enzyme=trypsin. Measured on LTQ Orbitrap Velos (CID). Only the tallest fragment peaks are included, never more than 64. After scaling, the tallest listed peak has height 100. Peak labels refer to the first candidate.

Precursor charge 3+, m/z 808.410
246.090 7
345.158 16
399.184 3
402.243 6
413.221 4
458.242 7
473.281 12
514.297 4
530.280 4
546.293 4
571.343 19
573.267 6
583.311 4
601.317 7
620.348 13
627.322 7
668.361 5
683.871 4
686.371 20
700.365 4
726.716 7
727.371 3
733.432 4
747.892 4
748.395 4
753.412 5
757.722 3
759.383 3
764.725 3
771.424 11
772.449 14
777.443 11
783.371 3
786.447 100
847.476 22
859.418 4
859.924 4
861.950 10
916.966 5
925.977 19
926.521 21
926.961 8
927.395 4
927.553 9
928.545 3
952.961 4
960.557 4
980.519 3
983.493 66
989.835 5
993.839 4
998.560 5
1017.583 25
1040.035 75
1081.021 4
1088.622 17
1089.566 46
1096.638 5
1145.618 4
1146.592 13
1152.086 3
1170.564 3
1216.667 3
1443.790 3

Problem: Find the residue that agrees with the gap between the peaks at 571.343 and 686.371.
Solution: Observed 115.028, residue mass 115.027, matched to asparagine (N) with deamidation.

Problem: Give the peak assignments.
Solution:
m/z 571.343: y5
m/z 686.371: y6 +N[Deamidated]
m/z 627.322: y10++
m/z 683.871: y11++ +L
m/z 747.892: y12++ +Q
m/z 861.950: y14++ +VE
m/z 925.977: y15++ +Q
m/z 983.493: y16++ +D
m/z 1040.035: y17++ +L
m/z 1089.566: y18++ +V
m/z 726.716: y18+++
m/z 1146.592: y19++ +N
m/z 764.725: y19+++
m/z 246.090: b2 +MN
m/z 345.158: b3 +V
m/z 458.242: b4 +L
m/z 573.267: b5 +D
m/z 668.361: y6-H2O
m/z 916.966: y15-H2O++
m/z 783.371: b7-NH3
m/z 1081.021: b18-NH3++
m/z 748.395: y12++ isotope

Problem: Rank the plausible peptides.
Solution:
- MNVLDQVEQLYFKEN[Deamidated]PIDVK, probability 99%